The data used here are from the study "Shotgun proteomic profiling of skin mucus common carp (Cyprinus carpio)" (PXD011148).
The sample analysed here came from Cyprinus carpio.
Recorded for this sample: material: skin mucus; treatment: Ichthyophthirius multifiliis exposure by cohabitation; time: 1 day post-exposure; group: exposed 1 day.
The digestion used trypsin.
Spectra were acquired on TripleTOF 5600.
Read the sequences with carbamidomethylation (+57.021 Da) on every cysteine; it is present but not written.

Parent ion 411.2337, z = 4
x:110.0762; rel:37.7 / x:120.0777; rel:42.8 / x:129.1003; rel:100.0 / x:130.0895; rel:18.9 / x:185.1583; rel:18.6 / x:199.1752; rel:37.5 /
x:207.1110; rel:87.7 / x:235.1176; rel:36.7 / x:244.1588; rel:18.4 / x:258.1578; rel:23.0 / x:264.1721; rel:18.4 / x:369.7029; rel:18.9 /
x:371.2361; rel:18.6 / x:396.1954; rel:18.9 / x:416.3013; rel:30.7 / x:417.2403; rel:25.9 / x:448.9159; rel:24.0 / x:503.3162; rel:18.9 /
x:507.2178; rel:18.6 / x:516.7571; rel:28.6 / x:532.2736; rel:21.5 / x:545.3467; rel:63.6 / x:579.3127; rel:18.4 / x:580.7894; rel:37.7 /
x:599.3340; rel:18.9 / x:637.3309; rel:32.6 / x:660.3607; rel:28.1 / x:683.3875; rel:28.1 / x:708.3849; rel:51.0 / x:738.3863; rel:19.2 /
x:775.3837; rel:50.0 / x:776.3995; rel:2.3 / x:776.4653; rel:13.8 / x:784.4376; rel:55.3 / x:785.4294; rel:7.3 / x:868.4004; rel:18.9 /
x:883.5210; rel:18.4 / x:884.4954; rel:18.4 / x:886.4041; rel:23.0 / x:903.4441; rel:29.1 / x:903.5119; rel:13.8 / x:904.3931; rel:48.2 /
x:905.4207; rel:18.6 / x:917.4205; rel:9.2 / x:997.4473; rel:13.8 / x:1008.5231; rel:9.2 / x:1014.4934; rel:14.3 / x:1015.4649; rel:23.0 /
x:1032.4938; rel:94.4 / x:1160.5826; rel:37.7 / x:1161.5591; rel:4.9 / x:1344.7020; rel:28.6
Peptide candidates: {"LIAALKEQDDELRK": "confident, 99%"}
Formula: C71H124N20O24
Theoretical neutral mass: 1640.9097 Da
Share of listed intensity explained: 50%
Backbone bonds with an ion: 10 of 13
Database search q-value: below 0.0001
Measured neutral mass: 1640.906 Da
Order not shown by the fragments: L12-K14
Peak labels: y1-H2O+ at 129.1003, a2+ at 199.1752, y4-H2O++ at 264.1721, y3+ at 416.3013, y11+++ at 448.9159, y8++ at 516.7571, y4+ at 545.3467, y9++ at 580.7894, y10++ at 637.3309, y5+ at 660.3607, y12++ at 708.3849, y6+ at 775.3837, y7-NH3+ at 886.4041, y7+ at 903.4441, y8-H2O+ at 1014.4934, y8-NH3+ at 1015.4649, y8+ at 1032.4938, y9+ at 1160.5826, y11+ at 1344.7020